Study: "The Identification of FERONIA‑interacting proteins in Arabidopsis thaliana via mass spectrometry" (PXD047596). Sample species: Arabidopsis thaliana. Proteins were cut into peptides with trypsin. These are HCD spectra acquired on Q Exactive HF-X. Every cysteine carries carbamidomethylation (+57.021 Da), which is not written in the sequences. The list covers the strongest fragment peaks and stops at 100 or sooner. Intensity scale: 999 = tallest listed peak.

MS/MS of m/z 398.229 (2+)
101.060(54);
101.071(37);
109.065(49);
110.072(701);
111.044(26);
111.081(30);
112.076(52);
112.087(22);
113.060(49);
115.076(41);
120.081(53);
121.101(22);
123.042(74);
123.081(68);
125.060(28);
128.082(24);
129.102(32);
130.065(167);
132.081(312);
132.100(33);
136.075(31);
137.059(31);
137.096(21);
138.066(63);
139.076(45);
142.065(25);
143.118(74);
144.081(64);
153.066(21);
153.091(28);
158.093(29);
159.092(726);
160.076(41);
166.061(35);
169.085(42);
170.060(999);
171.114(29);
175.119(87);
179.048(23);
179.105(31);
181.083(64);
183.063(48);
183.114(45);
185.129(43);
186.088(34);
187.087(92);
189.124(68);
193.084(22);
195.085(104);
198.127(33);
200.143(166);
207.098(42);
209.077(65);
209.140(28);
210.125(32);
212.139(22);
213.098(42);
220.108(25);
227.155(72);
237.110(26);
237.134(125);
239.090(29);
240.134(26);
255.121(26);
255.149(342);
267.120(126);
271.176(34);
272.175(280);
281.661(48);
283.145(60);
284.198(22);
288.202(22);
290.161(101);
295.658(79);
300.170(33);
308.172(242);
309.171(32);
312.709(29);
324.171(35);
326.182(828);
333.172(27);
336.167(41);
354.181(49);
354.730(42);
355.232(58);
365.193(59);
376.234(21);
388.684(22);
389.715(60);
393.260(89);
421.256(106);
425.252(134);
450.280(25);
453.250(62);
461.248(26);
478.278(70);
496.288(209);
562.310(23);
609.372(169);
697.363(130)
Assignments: 132.100 [y1 +L] | 189.124 [y2 +G] | 326.182 [y3 +H] | 425.252 [y4 +V] | 496.288 [y5 +A] | 609.372 [y6 +L] | 300.170 [b2 +WL] | 171.114 [y2-H2O] | 308.172 [y3-H2O] | 272.175 [a2] | 389.715 [prec-NH3++] | 284.198 [internal LAV] | 365.193 [internal AVHG] | 421.256 [internal LAVH] | 110.072 [immonium H] | 159.092 [immonium W]
Best candidate: WLAVHGL
Assignment confidence: 99%
PTMs: none
Bond coverage: 6 of 6
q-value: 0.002
Measured neutral mass: 794.443 Da